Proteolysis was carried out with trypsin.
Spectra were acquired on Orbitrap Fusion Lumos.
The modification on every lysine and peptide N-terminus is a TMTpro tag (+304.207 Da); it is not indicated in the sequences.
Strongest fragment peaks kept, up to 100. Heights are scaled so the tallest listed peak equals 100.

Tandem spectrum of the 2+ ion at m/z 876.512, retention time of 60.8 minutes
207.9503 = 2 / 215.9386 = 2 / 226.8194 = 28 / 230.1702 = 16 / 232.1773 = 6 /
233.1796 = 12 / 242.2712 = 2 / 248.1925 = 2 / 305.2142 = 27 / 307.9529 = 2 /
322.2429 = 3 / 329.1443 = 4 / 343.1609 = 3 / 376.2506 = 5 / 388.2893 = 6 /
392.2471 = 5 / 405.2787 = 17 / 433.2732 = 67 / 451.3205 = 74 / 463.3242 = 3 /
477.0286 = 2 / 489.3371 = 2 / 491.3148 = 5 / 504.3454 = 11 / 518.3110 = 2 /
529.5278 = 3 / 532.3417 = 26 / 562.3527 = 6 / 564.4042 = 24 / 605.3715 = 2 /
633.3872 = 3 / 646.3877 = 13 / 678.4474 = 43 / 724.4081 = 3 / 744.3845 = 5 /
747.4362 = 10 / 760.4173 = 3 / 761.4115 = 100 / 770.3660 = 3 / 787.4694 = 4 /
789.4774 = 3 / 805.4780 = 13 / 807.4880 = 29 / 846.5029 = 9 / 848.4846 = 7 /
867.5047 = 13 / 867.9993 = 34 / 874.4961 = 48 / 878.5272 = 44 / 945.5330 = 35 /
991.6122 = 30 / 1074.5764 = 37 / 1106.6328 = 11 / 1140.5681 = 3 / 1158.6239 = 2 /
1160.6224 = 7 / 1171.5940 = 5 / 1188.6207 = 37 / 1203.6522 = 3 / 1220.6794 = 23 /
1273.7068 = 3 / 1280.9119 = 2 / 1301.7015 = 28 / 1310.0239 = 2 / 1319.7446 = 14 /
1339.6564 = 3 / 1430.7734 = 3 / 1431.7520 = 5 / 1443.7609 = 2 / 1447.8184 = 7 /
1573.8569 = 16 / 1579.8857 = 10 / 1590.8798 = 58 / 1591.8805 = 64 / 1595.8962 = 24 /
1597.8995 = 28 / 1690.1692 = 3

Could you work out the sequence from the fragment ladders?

Precursor (2+) at m/z 876.512: neutral mass 1751.009 Da.

y series, reading in from the C-terminus, initial value water plus a proton (19.018):
y1 451.3205: +432.3027 = K(+304.21)
y2 564.4042: +113.0837 = L/I
y3 678.4474: +114.0432 = N
y4 807.4880: +129.0406 = E
y5 878.5272: +71.0392 = A
y6 991.6122: +113.0850 = L/I
y7 1106.6328: +115.0206 = D
y8 1220.6794: +114.0466 = N
y9 1319.7446: +99.0652 = V
The last y ion falls 432.27 short of MH+, which corresponds to Q with the terminal +304.21

b series, reading in from the N-terminus, initial value a proton (1.007):
b1 433.2732: +432.2659 = Q with the terminal +304.21
b2 532.3417: +99.0685 = V
b3 646.3877: +114.0460 = N
b4 761.4115: +115.0238 = D
b5 874.4961: +113.0846 = L/I
b6 945.5330: +71.0369 = A
b7 1074.5764: +129.0434 = E
b8 1188.6207: +114.0443 = N
b9 1301.7015: +113.0808 = L/I
Gap from the last b ion to MH+ - H2O: 432.30 = K(+304.21)

The matched peptide is QVNDIAENIK, calculated mass 1751.007 Da. Note that the steps do not separate L from I.

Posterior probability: 99%
Matched peaks: whole tag (305.21) | int VND (329.14) | int NDI (343.16) | a(1) (405.28) | b(1) (433.27) | y(1) (451.32) | a(2) (504.35) | b(2) (532.34) | y(2) (564.40) | b(3) (646.39) | y(3) (678.45) | b(4)-NH3 (744.38) | b(4) (761.41) | y(4)-H2O (789.48) | y(4) (807.49) | a(5) (846.50) | precursor-H2O^2 (867.50) | precursor-NH3^2 (868.00) | b(5) (874.50) | y(5) (878.53) | b(6) (945.53) | y(6) (991.61) | b(7) (1074.58) | y(7) (1106.63) | a(8) (1160.62) | b(8)-NH3 (1171.59) | b(8) (1188.62) | y(8)-NH3 (1203.65) | y(8) (1220.68) | a(9) (1273.71) | b(9) (1301.70) | y(9) (1319.74)